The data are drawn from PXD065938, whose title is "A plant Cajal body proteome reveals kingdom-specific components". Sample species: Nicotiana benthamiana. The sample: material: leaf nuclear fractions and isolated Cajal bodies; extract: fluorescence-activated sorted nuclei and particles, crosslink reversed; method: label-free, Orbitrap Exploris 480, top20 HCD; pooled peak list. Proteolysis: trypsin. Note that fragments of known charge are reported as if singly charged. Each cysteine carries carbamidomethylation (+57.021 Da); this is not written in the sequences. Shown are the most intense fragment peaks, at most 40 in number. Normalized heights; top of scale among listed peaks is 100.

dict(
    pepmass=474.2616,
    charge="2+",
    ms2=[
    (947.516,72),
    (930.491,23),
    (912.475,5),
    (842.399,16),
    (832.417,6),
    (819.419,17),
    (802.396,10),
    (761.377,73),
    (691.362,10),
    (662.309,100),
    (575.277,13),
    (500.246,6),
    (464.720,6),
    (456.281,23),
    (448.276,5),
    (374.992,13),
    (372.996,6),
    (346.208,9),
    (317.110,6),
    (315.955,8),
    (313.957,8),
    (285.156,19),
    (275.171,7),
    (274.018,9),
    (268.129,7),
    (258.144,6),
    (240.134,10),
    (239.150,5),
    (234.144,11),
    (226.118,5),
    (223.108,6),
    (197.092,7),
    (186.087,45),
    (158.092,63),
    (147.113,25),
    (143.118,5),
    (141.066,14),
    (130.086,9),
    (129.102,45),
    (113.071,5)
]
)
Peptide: KQQDLTSK
How sure: fairly high
Other possibilities: none in contention
Modified residues: none; Theoretical neutral mass: 946.5084 Da; Mass error: +0.3 ppm; Intensity explained: 31%; Bonds covered: 5 of 7; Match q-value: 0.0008; Order taken from the database: Q3-D4, L5-T6
Fragment matches: 129.102 [y1-H2O], 130.086 [y1-NH3], 147.113 [y1], 234.144 [y2], 239.150 [b2-H2O], 240.134 [b2-NH3], 448.276 [y4], 500.246 [b4], 691.362 [y6], 802.396 [y7-NH3], 819.419 [y7], 947.516 [parent]